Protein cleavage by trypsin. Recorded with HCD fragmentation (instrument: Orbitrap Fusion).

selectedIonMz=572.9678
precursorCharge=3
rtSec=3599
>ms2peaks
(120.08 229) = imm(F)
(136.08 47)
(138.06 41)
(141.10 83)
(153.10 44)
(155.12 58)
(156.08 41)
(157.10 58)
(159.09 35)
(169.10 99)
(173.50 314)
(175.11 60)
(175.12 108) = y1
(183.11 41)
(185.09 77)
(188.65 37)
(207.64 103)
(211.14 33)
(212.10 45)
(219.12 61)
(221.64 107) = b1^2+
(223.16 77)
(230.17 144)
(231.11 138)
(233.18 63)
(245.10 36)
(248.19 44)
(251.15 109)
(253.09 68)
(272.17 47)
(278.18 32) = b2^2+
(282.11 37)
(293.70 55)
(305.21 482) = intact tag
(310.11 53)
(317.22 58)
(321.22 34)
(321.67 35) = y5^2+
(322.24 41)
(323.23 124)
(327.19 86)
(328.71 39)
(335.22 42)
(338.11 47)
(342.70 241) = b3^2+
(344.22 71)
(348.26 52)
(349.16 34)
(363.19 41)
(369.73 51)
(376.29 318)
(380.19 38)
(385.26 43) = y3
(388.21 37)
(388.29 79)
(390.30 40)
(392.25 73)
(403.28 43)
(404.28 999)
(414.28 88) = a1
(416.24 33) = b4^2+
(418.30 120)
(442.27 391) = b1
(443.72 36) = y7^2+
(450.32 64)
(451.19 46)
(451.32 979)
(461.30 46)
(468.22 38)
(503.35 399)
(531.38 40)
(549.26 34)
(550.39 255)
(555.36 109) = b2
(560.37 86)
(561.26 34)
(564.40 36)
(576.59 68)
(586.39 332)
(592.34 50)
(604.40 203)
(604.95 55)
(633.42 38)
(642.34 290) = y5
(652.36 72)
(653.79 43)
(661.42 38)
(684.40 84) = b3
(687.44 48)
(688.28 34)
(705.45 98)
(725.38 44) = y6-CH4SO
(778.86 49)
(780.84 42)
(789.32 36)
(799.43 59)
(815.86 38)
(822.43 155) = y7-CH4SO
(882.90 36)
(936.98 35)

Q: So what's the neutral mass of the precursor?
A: Take the m/z, subtract 1.00728, multiply what remains by 3, and you get 1715.882 Da.

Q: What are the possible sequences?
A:
* [+304.2071]-HIEFPM[+15.9949]PC[+57.0215]PLR [fairly high, 95%]

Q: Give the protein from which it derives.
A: Mitogen-activated protein kinase kinase kinase kinase 3 (Map4k3, Q924I2), residues 692 to 702.

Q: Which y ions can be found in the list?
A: y1, y3, y5 and y7.